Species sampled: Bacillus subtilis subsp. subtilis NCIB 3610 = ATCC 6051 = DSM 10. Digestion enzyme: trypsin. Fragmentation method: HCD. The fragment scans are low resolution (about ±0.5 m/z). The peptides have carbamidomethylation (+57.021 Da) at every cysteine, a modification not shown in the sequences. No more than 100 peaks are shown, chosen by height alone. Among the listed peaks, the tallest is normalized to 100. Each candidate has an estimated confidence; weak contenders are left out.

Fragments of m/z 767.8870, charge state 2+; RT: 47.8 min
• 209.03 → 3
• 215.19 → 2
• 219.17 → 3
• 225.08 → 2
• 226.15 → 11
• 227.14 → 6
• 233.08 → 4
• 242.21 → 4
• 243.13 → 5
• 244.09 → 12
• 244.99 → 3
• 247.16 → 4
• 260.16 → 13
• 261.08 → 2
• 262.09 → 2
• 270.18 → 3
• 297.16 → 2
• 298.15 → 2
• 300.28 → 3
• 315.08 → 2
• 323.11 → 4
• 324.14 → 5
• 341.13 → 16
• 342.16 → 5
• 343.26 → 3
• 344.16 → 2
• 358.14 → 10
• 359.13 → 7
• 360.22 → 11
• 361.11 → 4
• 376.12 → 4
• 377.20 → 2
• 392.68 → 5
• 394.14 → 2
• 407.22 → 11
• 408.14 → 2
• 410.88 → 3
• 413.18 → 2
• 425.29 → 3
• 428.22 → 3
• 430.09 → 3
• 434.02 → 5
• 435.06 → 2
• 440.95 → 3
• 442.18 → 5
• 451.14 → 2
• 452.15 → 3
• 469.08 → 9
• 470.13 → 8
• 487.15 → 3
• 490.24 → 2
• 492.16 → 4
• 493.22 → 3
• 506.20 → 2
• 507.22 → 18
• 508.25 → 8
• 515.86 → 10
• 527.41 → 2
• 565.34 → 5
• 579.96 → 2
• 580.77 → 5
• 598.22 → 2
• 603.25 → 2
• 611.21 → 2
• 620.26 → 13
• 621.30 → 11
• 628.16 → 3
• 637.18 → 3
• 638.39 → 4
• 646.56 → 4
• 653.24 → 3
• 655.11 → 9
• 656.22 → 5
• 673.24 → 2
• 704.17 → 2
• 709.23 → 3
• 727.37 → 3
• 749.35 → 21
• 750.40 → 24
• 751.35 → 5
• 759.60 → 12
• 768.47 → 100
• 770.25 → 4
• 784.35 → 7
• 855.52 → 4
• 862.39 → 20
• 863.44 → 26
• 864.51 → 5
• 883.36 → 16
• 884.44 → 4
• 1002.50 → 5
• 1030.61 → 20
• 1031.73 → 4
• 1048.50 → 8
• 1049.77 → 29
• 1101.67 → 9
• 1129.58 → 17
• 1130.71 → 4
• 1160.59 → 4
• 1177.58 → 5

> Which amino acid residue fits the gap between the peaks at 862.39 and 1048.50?
The difference is 186.11, which corresponds to tryptophan (W), residue mass 186.08.

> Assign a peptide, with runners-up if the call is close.
ENDQWLEIFGKR (confident)

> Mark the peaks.
226.15 b2-H2O, 244.09 b2, 341.13 b3-H2O, 360.22 y3, 469.08 b4-H2O, 487.15 b4, 490.24 y4-NH3, 507.22 y4, 603.25 y5-NH3, 620.26 y5, 646.56 y10(2+), 655.11 b5-H2O, 673.24 b5, 749.35 y6, 862.39 y7, 1048.50 y8